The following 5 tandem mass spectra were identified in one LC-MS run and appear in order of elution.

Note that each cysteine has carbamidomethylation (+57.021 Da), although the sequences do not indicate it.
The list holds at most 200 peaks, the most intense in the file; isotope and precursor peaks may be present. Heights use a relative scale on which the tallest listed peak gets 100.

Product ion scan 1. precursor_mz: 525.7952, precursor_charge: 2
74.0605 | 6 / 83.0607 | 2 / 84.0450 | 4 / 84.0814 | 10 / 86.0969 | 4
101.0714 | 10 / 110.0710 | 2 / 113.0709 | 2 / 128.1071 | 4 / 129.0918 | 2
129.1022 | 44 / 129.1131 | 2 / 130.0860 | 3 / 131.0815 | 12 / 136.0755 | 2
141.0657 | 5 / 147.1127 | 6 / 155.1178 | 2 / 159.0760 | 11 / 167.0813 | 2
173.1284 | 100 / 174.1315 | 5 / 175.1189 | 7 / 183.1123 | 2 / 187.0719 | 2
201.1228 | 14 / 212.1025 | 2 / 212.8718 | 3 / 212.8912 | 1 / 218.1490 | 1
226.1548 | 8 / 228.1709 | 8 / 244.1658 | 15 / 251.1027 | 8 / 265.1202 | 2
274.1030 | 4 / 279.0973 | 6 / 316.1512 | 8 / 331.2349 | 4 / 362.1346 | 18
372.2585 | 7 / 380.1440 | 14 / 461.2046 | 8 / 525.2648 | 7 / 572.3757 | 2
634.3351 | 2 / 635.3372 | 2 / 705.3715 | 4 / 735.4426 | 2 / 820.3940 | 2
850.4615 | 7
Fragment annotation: y1 +K = 147.11; y2 +P = 244.17; y3 +K = 372.26; y5 +TV = 572.38; y6 +Y = 735.44; y7 +D = 850.46; b2 +TV = 201.12; b3 +D = 316.15; y1-H2O = 129.10; y1-NH3 = 130.09; y2-H2O = 226.15; b2-H2O = 183.11; b4-H2O = 461.20; a1 = 74.06; a2 = 173.13; VK internal = 228.17; DY-CO internal = 251.10; YT internal = 265.12; DY internal = 279.10; DYT-H2O internal = 362.13; DYT internal = 380.14; imm. K-NH3 = 84.08; imm. Y = 136.08; a2 13C = 174.13
Assignment: TVDYTVKPK, 99%
PTMs: none
Molecular formula: C48H79N11O15
Calculated monoisotopic mass: 1049.5757 Da
Error: +0.1 ppm
Intensity explained: 74%
Protein: AsmA family protein (HYPDE_37478, N0BA74)
Order not fixed by the main ion series: T1-V2, T5-V6

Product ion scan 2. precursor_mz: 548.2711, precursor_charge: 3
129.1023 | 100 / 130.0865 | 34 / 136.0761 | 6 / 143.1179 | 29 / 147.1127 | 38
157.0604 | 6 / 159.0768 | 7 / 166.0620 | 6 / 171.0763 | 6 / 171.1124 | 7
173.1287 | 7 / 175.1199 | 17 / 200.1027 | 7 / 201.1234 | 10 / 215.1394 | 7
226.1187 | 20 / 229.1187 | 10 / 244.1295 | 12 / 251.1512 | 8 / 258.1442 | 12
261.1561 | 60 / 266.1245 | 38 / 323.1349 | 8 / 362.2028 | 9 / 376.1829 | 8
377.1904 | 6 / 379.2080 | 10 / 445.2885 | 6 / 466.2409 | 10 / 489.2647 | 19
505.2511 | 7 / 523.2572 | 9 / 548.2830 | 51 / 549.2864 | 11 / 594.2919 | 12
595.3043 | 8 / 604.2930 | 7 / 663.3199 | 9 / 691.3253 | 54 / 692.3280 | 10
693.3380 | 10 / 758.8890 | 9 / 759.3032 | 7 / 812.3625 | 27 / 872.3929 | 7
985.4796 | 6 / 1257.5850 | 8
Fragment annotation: y1 +K = 147.11; y2 +N = 261.16; y3 +D = 376.18; y4 +L = 489.26; y5 +D = 604.29; y6 +S = 691.33; b3 +AGH = 266.12; b4 +L = 379.21; b5 +S = 466.24; b6 +G = 523.26; y1-H2O = 129.10; y1-NH3 = 130.09; y2-NH3 = 244.13; b6-H2O = 505.25; b8-H2O = 663.32; GL-CO internal = 143.12; AS internal = 159.08; GL internal = 171.11; LS-CO internal = 173.13; LS internal = 201.12; DL internal = 229.12; HL internal = 251.15; LSG internal = 258.14; y6 13C = 692.33
Assignment: AGHLSGASTGLSDLDNK, 99%
PTMs: none
Molecular formula: C67H111N21O27
Calculated monoisotopic mass: 1641.7958 Da
Error: -2.6 ppm
Intensity explained: 66%
Protein: Replicative DNA helicase (SAMN04488557_3983, A0A1I7NWA2)
Order not fixed by the main ion series: A1-H3, A7-L11

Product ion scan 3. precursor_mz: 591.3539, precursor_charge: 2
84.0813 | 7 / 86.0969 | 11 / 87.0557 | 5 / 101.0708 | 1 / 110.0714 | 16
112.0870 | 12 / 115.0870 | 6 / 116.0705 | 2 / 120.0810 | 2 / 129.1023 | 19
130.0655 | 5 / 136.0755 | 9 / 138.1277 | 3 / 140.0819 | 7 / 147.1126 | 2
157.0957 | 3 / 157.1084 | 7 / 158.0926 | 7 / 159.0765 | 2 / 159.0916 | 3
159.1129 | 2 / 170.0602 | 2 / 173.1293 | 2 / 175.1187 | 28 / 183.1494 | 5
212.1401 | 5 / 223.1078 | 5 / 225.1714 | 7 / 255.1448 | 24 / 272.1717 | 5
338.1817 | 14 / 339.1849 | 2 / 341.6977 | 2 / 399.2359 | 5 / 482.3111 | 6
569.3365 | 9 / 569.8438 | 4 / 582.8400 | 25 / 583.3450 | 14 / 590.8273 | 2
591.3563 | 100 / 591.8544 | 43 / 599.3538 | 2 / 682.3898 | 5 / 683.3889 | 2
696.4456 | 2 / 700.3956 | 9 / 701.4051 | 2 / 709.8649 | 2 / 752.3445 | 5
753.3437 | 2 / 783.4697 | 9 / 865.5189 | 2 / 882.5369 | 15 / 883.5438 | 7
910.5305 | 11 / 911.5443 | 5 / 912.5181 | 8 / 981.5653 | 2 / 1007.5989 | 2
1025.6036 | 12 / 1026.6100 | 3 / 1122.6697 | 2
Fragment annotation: y1 +R = 175.12; y2 +P = 272.17; y4 +PL = 482.31; y6 +IT = 696.45; y7 +S = 783.47; y8 +E = 912.52; y9 +L = 1025.60; b3 +RLE = 399.24; b5 +SI = 599.35; b6 +T = 700.40; b8 +PL = 910.53; b9 +P = 1007.60; y1-H2O = 157.11; y1-NH3 = 158.09; y2-NH3 = 255.14; b6-H2O = 682.39; b6-H2O^2 = 341.70; parent-NH3^2 = 582.84; parent^2 = 591.36; imm. L/I = 86.10; imm. R-NH3 = 112.09; parent-NH3^2 13C = 583.35; parent^2 13C = 591.85; b6-H2O 13C = 683.39; b6 13C = 701.41; y9 13C = 1026.61
Assignment: RLESITPLPR, 99%
PTMs: none
Molecular formula: C52H92N16O15
Calculated monoisotopic mass: 1180.6928 Da
Error: +0.4 ppm
Intensity explained: 65%
Protein: Two-component response regulator (HYPDE_37073, N0BF77)
Order not fixed by the main ion series: P7-L8

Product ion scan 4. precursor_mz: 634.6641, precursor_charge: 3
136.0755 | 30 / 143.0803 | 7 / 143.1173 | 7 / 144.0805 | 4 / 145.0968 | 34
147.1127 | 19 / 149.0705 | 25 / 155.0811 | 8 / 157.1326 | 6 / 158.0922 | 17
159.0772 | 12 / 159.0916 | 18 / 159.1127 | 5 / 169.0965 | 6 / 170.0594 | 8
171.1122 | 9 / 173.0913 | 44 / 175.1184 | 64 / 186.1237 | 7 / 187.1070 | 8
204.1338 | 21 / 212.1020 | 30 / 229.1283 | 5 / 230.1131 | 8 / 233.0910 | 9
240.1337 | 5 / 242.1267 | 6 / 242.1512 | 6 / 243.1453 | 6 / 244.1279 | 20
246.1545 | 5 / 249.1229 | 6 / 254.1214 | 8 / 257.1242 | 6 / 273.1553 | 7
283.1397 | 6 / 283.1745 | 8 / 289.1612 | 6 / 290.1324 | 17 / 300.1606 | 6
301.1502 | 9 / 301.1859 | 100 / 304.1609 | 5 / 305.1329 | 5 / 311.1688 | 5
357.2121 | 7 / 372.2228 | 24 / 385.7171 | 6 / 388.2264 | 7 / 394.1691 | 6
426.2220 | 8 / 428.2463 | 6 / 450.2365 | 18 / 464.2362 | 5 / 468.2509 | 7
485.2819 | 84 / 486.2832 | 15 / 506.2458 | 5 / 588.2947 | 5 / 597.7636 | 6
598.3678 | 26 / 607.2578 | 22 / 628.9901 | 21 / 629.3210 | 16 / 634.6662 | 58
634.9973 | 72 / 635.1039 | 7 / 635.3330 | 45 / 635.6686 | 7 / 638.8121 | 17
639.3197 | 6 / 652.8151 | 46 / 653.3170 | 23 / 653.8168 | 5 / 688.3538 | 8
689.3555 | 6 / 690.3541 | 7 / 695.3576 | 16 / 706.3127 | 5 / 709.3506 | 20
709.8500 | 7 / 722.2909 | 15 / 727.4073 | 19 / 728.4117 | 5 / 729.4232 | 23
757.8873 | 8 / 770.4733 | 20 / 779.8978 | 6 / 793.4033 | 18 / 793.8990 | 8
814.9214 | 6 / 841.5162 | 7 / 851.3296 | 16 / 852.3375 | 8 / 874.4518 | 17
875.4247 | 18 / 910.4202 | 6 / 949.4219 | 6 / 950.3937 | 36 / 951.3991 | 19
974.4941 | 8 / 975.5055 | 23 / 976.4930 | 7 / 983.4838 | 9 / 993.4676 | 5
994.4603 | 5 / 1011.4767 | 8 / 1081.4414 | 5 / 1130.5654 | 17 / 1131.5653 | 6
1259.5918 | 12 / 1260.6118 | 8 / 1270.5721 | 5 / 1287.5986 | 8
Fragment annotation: y1 +R = 175.12; y2 +A = 246.15; y4 +AA = 388.23; y5 +P = 485.28; y5^2 = 243.15; y6 +L = 598.37; y7 +E = 727.41; y12^2 = 695.36; b7^2 = 464.24; b9^2 +TF = 588.29; b10^2 +E = 652.82; b11^2 +L = 709.35; b12^2 +P = 757.89; b13^2 +A = 793.40; y1-NH3 = 158.09; y2-NH3 = 229.13; y5-NH3 = 468.25; b2-NH3 = 254.12; b8-NH3 = 1011.48; b8-NH3^2 = 506.25; b10-NH3 = 1287.60; parent-NH3^3 = 628.99; parent^3 = 634.67; PAA internal = 240.13; PAAA internal = 311.17; y5 13C = 486.28; parent-NH3^3 13C = 629.32; parent^3 13C = 635.00; parent^3 13C2 = 635.33; parent^3 13C3 = 635.67; b10^2 13C = 653.32; b10^2 13C2 = 653.82; b11^2 13C = 709.85; y7 13C = 728.41; b13^2 13C = 793.90
Assignment: NRIEREETFELPAAAR, 99%
PTMs: none
Molecular formula: C81H132N26O27
Calculated monoisotopic mass: 1900.9755 Da
Error: -2.7 ppm
Intensity explained: 40%
Protein: MoxR-like ATPase (SAMN04488557_2197, A0A1I7NHD5)
Order not fixed by the main ion series: N1-E4, R5-E7, T8-F9
Probable second peptide in the scan: WMVEDASCNR, 2+, precursor 634.26. Ions: y2 = 289.16; y5 = 607.26; y6 = 722.29; y7 = 851.33; y8 = 950.39; y9 = 1081.44

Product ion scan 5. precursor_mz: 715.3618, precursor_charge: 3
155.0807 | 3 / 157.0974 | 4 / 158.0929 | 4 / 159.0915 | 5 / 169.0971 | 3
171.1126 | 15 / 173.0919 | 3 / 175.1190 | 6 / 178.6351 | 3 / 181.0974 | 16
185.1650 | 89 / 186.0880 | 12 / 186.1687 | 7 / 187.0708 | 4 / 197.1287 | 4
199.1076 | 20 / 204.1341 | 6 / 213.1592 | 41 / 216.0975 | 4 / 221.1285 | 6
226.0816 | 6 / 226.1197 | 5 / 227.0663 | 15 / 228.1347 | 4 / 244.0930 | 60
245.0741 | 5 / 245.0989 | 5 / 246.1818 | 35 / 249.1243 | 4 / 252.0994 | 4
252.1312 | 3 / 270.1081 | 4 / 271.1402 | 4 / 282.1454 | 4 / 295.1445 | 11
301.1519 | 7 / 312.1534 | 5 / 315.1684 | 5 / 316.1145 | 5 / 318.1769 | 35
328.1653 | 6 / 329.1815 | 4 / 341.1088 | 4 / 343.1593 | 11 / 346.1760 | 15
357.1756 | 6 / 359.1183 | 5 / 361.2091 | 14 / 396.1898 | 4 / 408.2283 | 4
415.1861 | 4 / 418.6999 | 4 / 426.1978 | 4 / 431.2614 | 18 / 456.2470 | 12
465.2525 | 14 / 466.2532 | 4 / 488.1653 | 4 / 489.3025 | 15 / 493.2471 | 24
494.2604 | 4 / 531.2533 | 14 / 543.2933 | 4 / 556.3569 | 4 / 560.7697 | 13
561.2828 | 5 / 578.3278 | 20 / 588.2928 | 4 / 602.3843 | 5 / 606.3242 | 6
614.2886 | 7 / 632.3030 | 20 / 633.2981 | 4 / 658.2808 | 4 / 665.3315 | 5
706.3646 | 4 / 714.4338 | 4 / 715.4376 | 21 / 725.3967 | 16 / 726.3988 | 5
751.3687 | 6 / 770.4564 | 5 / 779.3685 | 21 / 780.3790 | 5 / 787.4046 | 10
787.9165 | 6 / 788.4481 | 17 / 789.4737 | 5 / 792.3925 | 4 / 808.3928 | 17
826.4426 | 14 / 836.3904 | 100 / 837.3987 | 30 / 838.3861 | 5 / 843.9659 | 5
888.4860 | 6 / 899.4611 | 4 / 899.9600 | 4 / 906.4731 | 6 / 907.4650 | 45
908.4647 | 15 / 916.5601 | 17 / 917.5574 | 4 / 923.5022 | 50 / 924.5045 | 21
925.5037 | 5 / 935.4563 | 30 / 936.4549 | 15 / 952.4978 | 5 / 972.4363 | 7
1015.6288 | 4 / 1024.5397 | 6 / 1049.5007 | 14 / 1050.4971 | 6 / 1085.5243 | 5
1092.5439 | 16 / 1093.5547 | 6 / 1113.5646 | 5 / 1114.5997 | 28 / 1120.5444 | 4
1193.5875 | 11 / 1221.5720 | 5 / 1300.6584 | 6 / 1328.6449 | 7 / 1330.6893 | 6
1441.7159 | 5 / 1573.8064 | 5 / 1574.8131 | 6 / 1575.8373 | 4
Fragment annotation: y2 +GK = 204.13; y3 +N = 318.18; y4 +I = 431.26; y5 +F = 578.33; y6 +F = 725.40; y7 +T = 826.44; y8 +P = 923.50; y9 +T = 1024.54; b5 = 531.25; b6 +T = 632.30; b7 +F = 779.37; b8 +G = 836.39; b8^2 = 418.70; b9 +V = 935.46; b10 +N = 1049.50; b11 +A = 1120.54; b11^2 = 560.77; b12 +T = 1221.57; y3-NH3 = 301.15; y8-NH3 = 906.47; b6-H2O = 614.29; a7 = 751.37; a8 = 808.39; a9 = 907.47; a11 = 1092.54; a12 = 1193.59; GVN internal = 271.14; PTF-H2O internal = 328.17; PTF internal = 346.18; TFF internal = 396.19; FFI internal = 408.23; PTFF internal = 493.25; PTFFI internal = 606.32; y6 13C = 726.40; b7 13C = 780.38; b8 13C = 837.40; a9 13C = 908.46; y8 13C = 924.50; y8 13C2 = 925.50; b9 13C = 936.45; b10 13C = 1050.50; a11 13C = 1093.55
Assignment: TRASDTFGVNATPTFFINGK, 99%
PTMs: none
Molecular formula: C96H146N26O30
Calculated monoisotopic mass: 2143.0698 Da
Error: -2.9 ppm
Intensity explained: 46%
Protein: DSBA oxidoreductase (HYPDE_37953, N0BAG4)
Order not fixed by the main ion series: T1-D5, G19-K20

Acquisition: Organism of origin: Hyphomicrobium sp. MC8b. Sample details: strain: MC8b; material: cells; medium: mineral minimal medium; time: exponential phase; genome: PRJEB40967. The digesting enzyme was trypsin. Spectra were acquired on Q Exactive HF.